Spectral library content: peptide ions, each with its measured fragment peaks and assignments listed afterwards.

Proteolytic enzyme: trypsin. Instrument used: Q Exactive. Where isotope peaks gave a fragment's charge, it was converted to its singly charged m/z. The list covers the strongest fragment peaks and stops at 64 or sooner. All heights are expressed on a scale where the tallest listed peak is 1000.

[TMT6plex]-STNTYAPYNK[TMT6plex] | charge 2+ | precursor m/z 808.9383
136.0759 / 43 <imm. Y>, 138.0551 / 43
158.0926 / 25, 159.1333 / 26
175.1191 / 188, 175.1565 / 71
176.1598 / 83, 188.1599 / 157
216.0983 / 21 <internal TN>, 229.1674 / 21
230.1703 / 1000 <intact tag>, 233.1289 / 20
248.1809 / 136, 251.1508 / 19
273.2129 / 19, 287.1939 / 39
289.2074 / 73 <a1>, 313.2444 / 22
315.2596 / 51, 317.2024 / 125 <b1>
332.1938 / 23, 343.2544 / 51
375.1665 / 26 <internal PYN>, 376.2759 / 214 <y1>
390.2551 / 43 <a2>, 408.2361 / 33
418.2502 / 64 <b2>, 425.2623 / 79
451.2418 / 21, 473.2931 / 23 <y2-NH3>
490.3191 / 149 <y2>, 503.2578 / 55
504.2979 / 44 <a3>, 515.3038 / 59
532.2935 / 110 <b3>, 560.3621 / 22
589.3146 / 31, 592.3091 / 32
593.3096 / 74, 605.3463 / 140 <a4>
615.3307 / 65 <b4-H2O>, 633.3411 / 259 <b4>
647.3939 / 29, 653.3818 / 43 <y3>
724.3834 / 21, 733.4094 / 31 <y4-NH3>
750.4352 / 558 <y4>, 752.3773 / 30
768.4097 / 170 <a5>, 778.3934 / 56 <b5-H2O>
796.4045 / 292 <b5>, 821.4729 / 161 <y5>
839.4467 / 51 <a6>, 867.4421 / 248 <b6>
984.5361 / 36 <y6>, 1085.5831 / 21 <y7>
1102.5122 / 19, 1242.5911 / 20
1251.7480 / 30, 1458.7498 / 124
1518.7294 / 28, 1572.8475 / 23
1616.8036 / 21, 1616.8729 / 237 <precursor>
Estimated probability: 99%